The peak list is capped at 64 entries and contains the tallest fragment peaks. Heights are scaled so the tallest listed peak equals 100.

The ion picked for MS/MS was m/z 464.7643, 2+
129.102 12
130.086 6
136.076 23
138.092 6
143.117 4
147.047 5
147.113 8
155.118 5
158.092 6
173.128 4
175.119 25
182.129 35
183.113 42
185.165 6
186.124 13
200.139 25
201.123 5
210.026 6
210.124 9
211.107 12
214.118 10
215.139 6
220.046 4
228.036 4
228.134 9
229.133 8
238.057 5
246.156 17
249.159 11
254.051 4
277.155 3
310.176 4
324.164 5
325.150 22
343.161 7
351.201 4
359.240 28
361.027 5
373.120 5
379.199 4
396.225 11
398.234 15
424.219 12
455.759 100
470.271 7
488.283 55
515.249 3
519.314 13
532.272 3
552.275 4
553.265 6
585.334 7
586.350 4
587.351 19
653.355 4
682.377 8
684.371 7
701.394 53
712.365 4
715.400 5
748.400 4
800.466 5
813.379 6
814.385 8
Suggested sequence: QVNVEIAR
Probability correct: 99%
Alternative assignments: none in contention
Monoisotopic mass: 927.5138 Da | Error: +0.3 ppm | Bonds covered: 7 of 7 | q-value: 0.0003 | Source protein: RNA-binding region RNP-1 domain-containing protein (DDB_G0284167, Q54Q30) | Position in protein: 85-92 | Species: Dictyostelium discoideum | Precursor neutral mass: 927.514 Da | Order taken from the database: none
Peak annotations: 158.092 (y1-17) | 175.119 (y1) | 186.124 (VN-28 internal) | 200.139 (a2) | 210.124 (b2-18) | 211.107 (b2-17) | 214.118 (VN internal) | 228.134 (b2) | 229.133 (y2-17) | 246.156 (y2) | 324.164 (b3-18) | 325.150 (b3-17) | 343.161 (NVE internal) | 351.201 (y6^2+) | 359.240 (y3) | 424.219 (b4-17) | 455.759 (precursor-18^2+) | 470.271 (y4-18) | 488.283 (y4) | 552.275 (b5-18) | 553.265 (b5-17) | 587.351 (y5) | 684.371 (y6-17) | 701.394 (y6) | 800.466 (y7)

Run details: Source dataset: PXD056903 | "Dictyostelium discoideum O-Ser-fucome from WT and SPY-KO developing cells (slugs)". Taxonomy: Dictyostelium discoideum. O-fucosylated proteins of Dictyostelium discoideum slugs were captured by immunoprecipitation with anti-O-Ser-fucose antibodies. Wild-type AX3 was compared with a spy knockout lacking the O-fucosyltransferase, using three biological replicates with three technical replicates each. Anti-FOS antibody bead immunoprecipitation from CHAPS lysate, elution with methylfucoside in urea, reduction, alkylation, LysC/trypsin digestion, C18 cleanup; nanoLC 75 min gradient, Q Exactive Plus, stepped HCD, top 20. Sample details: strain: AX3; genotype: wild type; treatment: immunoprecipitation with anti-O-Ser-fucose antibody; extract: anti-FOS immunoprecipitate. Cleavage enzyme: trypsin. The fragmentation method was HCD, and the measurements were made on Q Exactive Plus.